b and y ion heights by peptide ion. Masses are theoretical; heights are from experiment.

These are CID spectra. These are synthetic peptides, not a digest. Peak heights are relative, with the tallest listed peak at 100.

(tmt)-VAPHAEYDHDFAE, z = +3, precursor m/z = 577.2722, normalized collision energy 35
219.098 / 8 [y2]
317.697 / 47 [b4^2]
329.239 / 3 [b1]
353.216 / 19 [b5^2]
366.166 / 6 [y3]
400.276 / 19 [b2]
417.737 / 25 [b6^2]
481.193 / 3 [y4]
497.328 / 19 [b3]
499.269 / 8 [b7^2]
513.196 / 11 [y8^2]
548.715 / 8 [y9^2]
556.782 / 42 [b8^2]
618.252 / 6 [y5]
625.312 / 25 [b9^2]
634.387 / 14 [b4]
682.825 / 100 [b10^2]
733.279 / 3 [y6]
756.359 / 69 [b11^2]
791.878 / 100 [b12^2]
896.342 / 6 [y7]
997.530 / 3 [b7]
1025.385 / 8 [y8]
1096.422 / 14 [y9]
1112.557 / 6 [b8]

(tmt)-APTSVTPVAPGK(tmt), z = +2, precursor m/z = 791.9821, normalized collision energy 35
301.207 / 21 [b1]
376.276 / 12 [y1]
433.297 / 5 [y2]
499.308 / 4 [b3]
530.350 / 100 [y3]
542.832 / 2 [y9^2]
586.340 / 14 [b4]
601.387 / 32 [y4]
641.882 / 11 [y11^2]
685.408 / 37 [b5]
700.456 / 4 [y5]
786.456 / 3 [b6]
797.508 / 34 [y6]
898.556 / 34 [y7]
982.577 / 20 [b8]
997.624 / 6 [y8]
1053.614 / 46 [b9]
1084.656 / 5 [y9]
1185.704 / 2 [y10]
1207.688 / 2 [b11]
1282.757 / 41 [y11]

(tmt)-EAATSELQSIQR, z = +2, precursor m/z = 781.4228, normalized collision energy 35
303.178 / 8 [y2]
359.213 / 98 [b1]
416.262 / 8 [y3]
430.250 / 59 [b2]
501.287 / 51 [b3]
503.294 / 21 [y4]
602.335 / 38 [b4]
631.352 / 17 [y5]
689.367 / 22 [b5]
744.436 / 84 [y6]
818.409 / 100 [b6]
873.479 / 19 [y7]
931.493 / 56 [b7]
960.511 / 51 [y8]
1059.552 / 49 [b8]
1061.559 / 75 [y9]
1132.596 / 60 [y10]
1146.584 / 35 [b9]
1203.633 / 95 [y11]
1259.668 / 10 [b10]
1387.727 / 32 [b11]

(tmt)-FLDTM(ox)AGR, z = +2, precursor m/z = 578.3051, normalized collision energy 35
175.119 / 1 [y1]
303.178 / 1 [y3]
377.239 / 8 [b1]
490.323 / 5 [b2]
551.261 / 56 [y5]
605.350 / 100 [b3]
666.288 / 2 [y6]
706.397 / 4 [b4]
779.372 / 5 [y7]
853.433 / 3 [b5]
924.470 / 3 [b6]
981.491 / 4 [b7]

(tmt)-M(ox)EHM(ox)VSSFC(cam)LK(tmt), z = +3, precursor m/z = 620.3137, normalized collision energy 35
245.184 / 1 [y2^2]
322.157 / 9 [b3^2]
325.199 / 5 [y3^2]
376.276 / 88 [y1]
377.206 / 26 [b1]
395.675 / 44 [b4^2]
398.733 / 6 [y4^2]
442.249 / 5 [y5^2]
445.209 / 42 [b5^2]
485.765 / 5 [y6^2]
488.725 / 26 [b6^2]
489.360 / 67 [y2]
506.248 / 9 [b2]
532.241 / 19 [b7^2]
535.299 / 7 [y7^2]
605.775 / 30 [b8^2]
608.817 / 57 [y8^2]
643.307 / 17 [b3]
649.390 / 68 [y3]
677.346 / 15 [y9^2]
685.791 / 40 [b9^2]
741.868 / 100 [y10^2]
790.343 / 1 [b4]
796.459 / 32 [y4]
883.491 / 36 [y5]
889.411 / 2 [b5]
970.523 / 26 [y6]
976.443 / 4 [b6]
1063.475 / 2 [b7]
1069.591 / 9 [y7]
1210.543 / 2 [b8]

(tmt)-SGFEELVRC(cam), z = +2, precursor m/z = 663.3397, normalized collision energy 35
317.202 / 8 [b1]
335.150 / 5 [y2]
374.224 / 6 [b2]
434.218 / 4 [y3]
521.292 / 14 [b3]
547.302 / 30 [y4]
574.319 / 100 [b8^2]
650.335 / 28 [b4]
676.345 / 19 [y5]
779.377 / 54 [b5]
805.387 / 4 [y6]
892.461 / 30 [b6]
952.456 / 2 [y7]
991.530 / 20 [b7]
1009.477 / 18 [y8]

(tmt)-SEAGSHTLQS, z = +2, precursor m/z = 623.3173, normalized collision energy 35
234.108 / 2 [y2]
347.193 / 1 [y3]
399.701 / 4 [b6^2]
400.698 / 2 [y8^2]
446.245 / 2 [b2]
448.240 / 1 [y4]
450.225 / 28 [b7^2]
506.767 / 21 [b8^2]
517.282 / 2 [b3]
570.796 / 100 [b9^2]
574.303 / 3 [b4]
585.299 / 3 [y5]
661.335 / 4 [b5]
798.394 / 9 [b6]
800.390 / 2 [y8]
899.442 / 7 [b7]
1012.526 / 10 [b8]

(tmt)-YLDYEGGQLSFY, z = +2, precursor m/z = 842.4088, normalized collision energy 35
329.150 / 47 [y2]
416.182 / 27 [y3]
506.318 / 13 [b2]
529.266 / 27 [y4]
621.345 / 13 [b3]
771.367 / 27 [y7]
784.408 / 27 [b4]
900.410 / 13 [y8]
913.450 / 67 [b5]
970.472 / 20 [b6]
1027.493 / 13 [b7]
1063.473 / 7 [y9]
1155.552 / 93 [b8]
1178.500 / 7 [y10]
1268.636 / 100 [b9]
1355.668 / 100 [b10]

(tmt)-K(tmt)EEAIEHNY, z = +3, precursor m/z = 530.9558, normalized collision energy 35
296.124 / 13 [y2]
423.260 / 10 [b3^2]
433.183 / 77 [y3]
438.198 / 6 [y7^2]
458.779 / 6 [b4^2]
515.321 / 10 [b5^2]
579.842 / 58 [b6^2]
648.372 / 100 [b7^2]
705.393 / 6 [b8^2]
716.471 / 3 [b2]
1158.677 / 3 [b6]

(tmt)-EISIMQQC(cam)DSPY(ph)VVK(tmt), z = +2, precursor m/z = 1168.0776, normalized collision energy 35
359.213 / 7 [b1]
376.276 / 22 [y1]
472.297 / 11 [b2]
475.344 / 13 [y2]
558.781 / 1 [y7^2]
559.329 / 18 [b3]
574.413 / 6 [y3]
672.413 / 19 [b4]
803.453 / 23 [b5]
817.442 / 6 [y4]
914.495 / 38 [y5]
931.512 / 25 [b6]
932.433 / 9 [y13^2]
988.975 / 2 [y14^2]
1001.527 / 100 [y6]
1059.571 / 26 [b7]
1116.554 / 9 [y7]
1219.601 / 8 [b8]
1276.585 / 4 [y8]
1334.628 / 96 [b9]
1404.643 / 7 [y9]
1421.660 / 26 [b10]
1663.742 / 13 [y11]
1761.743 / 2 [b12]
1776.826 / 3 [y12]
1860.811 / 4 [b13]
1863.858 / 8 [y13]
1959.880 / 12 [b14]
1976.942 / 3 [y14]